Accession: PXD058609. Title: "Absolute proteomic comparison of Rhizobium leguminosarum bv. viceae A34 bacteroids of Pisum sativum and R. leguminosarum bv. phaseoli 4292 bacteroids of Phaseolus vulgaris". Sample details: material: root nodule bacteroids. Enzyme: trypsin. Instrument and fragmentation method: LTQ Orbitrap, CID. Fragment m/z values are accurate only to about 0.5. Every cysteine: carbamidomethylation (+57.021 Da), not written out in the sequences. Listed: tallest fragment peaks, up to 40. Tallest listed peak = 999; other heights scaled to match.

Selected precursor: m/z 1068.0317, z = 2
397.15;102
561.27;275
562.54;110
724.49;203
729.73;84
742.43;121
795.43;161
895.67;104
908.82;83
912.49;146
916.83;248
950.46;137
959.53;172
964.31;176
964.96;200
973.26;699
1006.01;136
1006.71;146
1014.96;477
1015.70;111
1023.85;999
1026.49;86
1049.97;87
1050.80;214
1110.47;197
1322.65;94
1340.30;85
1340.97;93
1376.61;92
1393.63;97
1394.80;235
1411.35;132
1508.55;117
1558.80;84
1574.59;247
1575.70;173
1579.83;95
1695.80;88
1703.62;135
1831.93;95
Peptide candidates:
* LANAADADGLLDEAAYKELTA 99%
Modified residues: none
Molecular formula: C92H147N23O35
Share of listed intensity explained: 58%
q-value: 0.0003
Neutral mass: 2134.049 Da
Order not fixed by the main ion series: L1-D6, G9-L10, D12-A14, K17-E18
Annotation:
ion	m/z
y5	561.27
y6	724.49
y7	795.43
y10	1110.47
y14	1508.55
y15	1579.83
b8	742.43
b10	912.49
b16	1574.59
b18	1831.93
b19++	973.26
b20++	1023.85
y13-NH3	1376.61
b14-H2O	1322.65
b20-H2O++ or b20-NH3++	1014.96
y13 or b15-H2O	1393.63
b16 iso1	1575.70